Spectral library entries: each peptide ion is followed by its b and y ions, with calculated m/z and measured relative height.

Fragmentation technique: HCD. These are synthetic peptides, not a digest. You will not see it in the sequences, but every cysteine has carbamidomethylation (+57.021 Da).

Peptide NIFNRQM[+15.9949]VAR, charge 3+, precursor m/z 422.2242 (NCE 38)
- 620.32 | 6.3 (y5);
- 575.81 | 1.4 (y9++);
- 519.27 | 45.5 (y8++);
- 510.26 | 4.8 (b8++);
- 492.26 | 21.2 (y4);
- 489.25 | 1.4 (b4);
- 445.73 | 31.3 (y7++);
- 388.71 | 8.0 (y6++);
- 375.20 | 2.2 (b3);
- 345.22 | 36.1 (y3);
- 323.18 | 0.7 (b5++);
- 246.63 | 1.0 (y4++);
- 246.16 | 33.5 (y2);
- 228.13 | 12.4 (b2);
- 175.12 | 100.0 (y1)

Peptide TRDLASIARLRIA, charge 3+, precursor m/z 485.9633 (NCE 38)
- 899.58 | 1.9 (y8);
- 828.46 | 1.8 (b8);
- 757.42 | 8.6 (b7);
- 699.46 | 2.4 (y6);
- 644.34 | 68.4 (b6);
- 628.43 | 2.6 (y5);
- 599.87 | 100.0 (y11++);
- 557.30 | 41.6 (b5);
- 549.32 | 5.3 (b10++);
- 542.35 | 65.3 (y10++);
- 492.78 | 16.0 (b9++);
- 485.81 | 32.4 (y9++);
- 472.32 | 29.5 (y4);
- 450.29 | 23.6 (y8++);
- 406.78 | 3.7 (y7++);
- 373.18 | 33.2 (b3);
- 359.24 | 8.3 (y3);
- 350.23 | 5.0 (y6++);
- 322.67 | 6.2 (b6++);
- 314.72 | 3.1 (y5++);
- 279.16 | 2.8 (b5++);
- 258.16 | 9.3 (b2);
- 243.64 | 1.7 (b4++);
- 203.14 | 11.5 (y2);
- 187.10 | 1.2 (b3++)

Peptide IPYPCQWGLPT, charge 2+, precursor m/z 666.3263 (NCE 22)
- 1115.53 | 100.0 (b9);
- 1002.45 | 14.4 (b8);
- 387.22 | 2.5 (y4);
- 330.20 | 2.7 (y3);
- 217.12 | 90.3 (y2);
- 120.07 | 2.2 (y1)

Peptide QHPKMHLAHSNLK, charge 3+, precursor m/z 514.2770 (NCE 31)
- 1050.55 | 3.1 (y9);
- 919.51 | 5.8 (y8);
- 782.45 | 10.0 (y7);
- 697.86 | 3.0 (b12++);
- 669.37 | 22.8 (y6);
- 638.35 | 100.0 (y11++);
- 598.33 | 12.2 (y5);
- 589.83 | 5.7 (y10++);
- 525.78 | 8.4 (y9++);
- 461.27 | 5.0 (y4);
- 460.26 | 8.0 (y8++);
- 391.73 | 2.4 (y7++);
- 335.19 | 4.0 (y6++);
- 266.12 | 7.6 (b2);
- 260.20 | 3.1 (y2);
- 147.11 | 11.7 (y1)

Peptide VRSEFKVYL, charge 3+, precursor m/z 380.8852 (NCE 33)
- 846.48 | 9.8 (b7);
- 747.41 | 100.0 (b6);
- 619.32 | 74.6 (b5);
- 522.33 | 13.8 (y4);
- 472.25 | 95.5 (b4);
- 423.75 | 48.2 (b7++);
- 374.21 | 10.5 (b6++);
- 343.21 | 18.6 (b3);
- 295.17 | 20.8 (y2);
- 256.18 | 28.2 (b2);
- 132.10 | 65.8 (y1)

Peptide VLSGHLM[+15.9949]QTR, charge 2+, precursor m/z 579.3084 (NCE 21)
- 945.46 | 35.6 (y8);
- 858.43 | 9.6 (y7);
- 664.34 | 9.8 (y5);
- 607.36 | 12.5 (b6);
- 529.77 | 15.6 (y9++);
- 473.23 | 100.0 (y8++);
- 429.72 | 16.7 (y7++);
- 213.16 | 10.5 (b2)

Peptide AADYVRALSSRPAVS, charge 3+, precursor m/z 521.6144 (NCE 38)
- 887.49 | 9.7 (y9);
- 816.46 | 6.1 (y8);
- 746.40 | 38.9 (y14++);
- 729.40 | 0.8 (b14++);
- 710.88 | 100.0 (y13++);
- 703.37 | 16.7 (y7);
- 679.86 | 12.0 (b13++);
- 676.34 | 2.8 (b6);
- 653.37 | 61.8 (y12++);
- 616.34 | 4.3 (y6);
- 595.82 | 2.2 (b11++);
- 571.84 | 15.2 (y11++);
- 529.31 | 1.7 (y5);
- 522.30 | 7.5 (y10++);
- 421.17 | 0.6 (b4);
- 373.21 | 5.4 (y4);
- 258.11 | 8.0 (b3);
- 205.12 | 3.7 (y2);
- 143.08 | 27.6 (b2);
- 106.05 | 9.5 (y1)

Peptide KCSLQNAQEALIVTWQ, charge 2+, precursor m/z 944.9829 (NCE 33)
- 1455.76 | 3.6 (b13);
- 1356.69 | 12.0 (b12);
- 1243.61 | 31.8 (b11);
- 1130.53 | 23.2 (b10);
- 1059.49 | 8.4 (b9);
- 930.45 | 9.7 (b8);
- 830.48 | 8.2 (y7);
- 802.39 | 11.7 (b7);
- 778.91 | 9.1 (b14++);
- 731.35 | 6.2 (b6);
- 728.38 | 3.4 (b13++);
- 678.85 | 3.4 (b12++);
- 622.31 | 23.8 (b11++);
- 617.31 | 10.1 (b5);
- 565.77 | 47.4 (b10++);
- 533.27 | 8.9 (y4);
- 530.25 | 28.1 (b9++);
- 489.25 | 6.6 (b4);
- 465.73 | 4.2 (b8++);
- 434.20 | 18.7 (y3);
- 376.16 | 2.0 (b3);
- 333.16 | 79.5 (y2);
- 289.13 | 10.8 (b2);
- 147.08 | 100.0 (y1)

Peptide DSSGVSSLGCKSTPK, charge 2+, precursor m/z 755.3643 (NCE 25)
- 1307.66 | 2.4 (y13);
- 1266.56 | 37.4 (b13);
- 1220.63 | 9.5 (y12);
- 1165.52 | 7.4 (b12);
- 1163.61 | 7.0 (y11);
- 1078.48 | 4.5 (b11);
- 1064.54 | 100.0 (y10);
- 977.51 | 28.6 (y9);
- 950.39 | 2.2 (b10);
- 890.48 | 18.5 (y8);
- 790.36 | 1.6 (b9);
- 777.39 | 49.2 (y7);
- 733.34 | 14.8 (b8);
- 720.37 | 7.8 (y6);
- 697.85 | 54.2 (y14++);
- 654.33 | 39.5 (y13++);
- 620.25 | 3.2 (b7);
- 610.82 | 20.3 (y12++);
- 582.31 | 11.9 (y11++);
- 560.34 | 4.8 (y5);
- 533.22 | 9.5 (b6);
- 532.77 | 18.7 (y10++);
- 489.26 | 2.3 (y9++);
- 446.19 | 24.1 (b5);
- 432.25 | 10.0 (y4);
- 347.12 | 25.6 (b4);
- 345.21 | 11.3 (y3);
- 290.10 | 2.4 (b3);
- 244.17 | 60.0 (y2);
- 203.07 | 3.2 (b2);
- 147.11 | 2.7 (y1)

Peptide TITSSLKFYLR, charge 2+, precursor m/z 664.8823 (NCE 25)
- 1154.65 | 4.1 (b10);
- 1114.63 | 51.2 (y9);
- 1041.56 | 1.6 (b9);
- 1013.58 | 18.1 (y8);
- 926.55 | 11.4 (y7);
- 878.50 | 1.9 (b8);
- 839.51 | 10.1 (y6);
- 731.43 | 1.7 (b7);
- 726.43 | 20.7 (y5);
- 614.36 | 8.1 (y10++);
- 603.33 | 1.8 (b6);
- 598.33 | 17.3 (y4);
- 557.82 | 100.0 (y9++);
- 507.29 | 11.3 (y8++);
- 490.25 | 1.1 (b5);
- 463.78 | 1.2 (y7++);
- 451.27 | 4.8 (y3);
- 316.19 | 7.2 (b3);
- 288.20 | 1.0 (y2);
- 215.14 | 23.0 (b2);
- 175.12 | 8.2 (y1)

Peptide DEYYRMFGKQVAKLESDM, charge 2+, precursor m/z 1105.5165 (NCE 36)
- 1062.43 | 23.5 (b8);
- 1005.41 | 24.4 (b7);
- 929.96 | 3.9 (b15++);
- 865.44 | 4.9 (b14++);
- 858.35 | 20.7 (b6);
- 793.38 | 13.9 (y7);
- 727.30 | 43.5 (b5);
- 722.34 | 31.0 (y6);
- 709.33 | 12.3 (b11++);
- 659.80 | 34.1 (b10++);
- 571.20 | 9.2 (b4);
- 481.16 | 4.6 (y4);
- 408.14 | 55.4 (b3);
- 352.12 | 15.6 (y3);
- 265.09 | 25.8 (y2);
- 245.08 | 100.0 (b2);
- 150.06 | 29.7 (y1)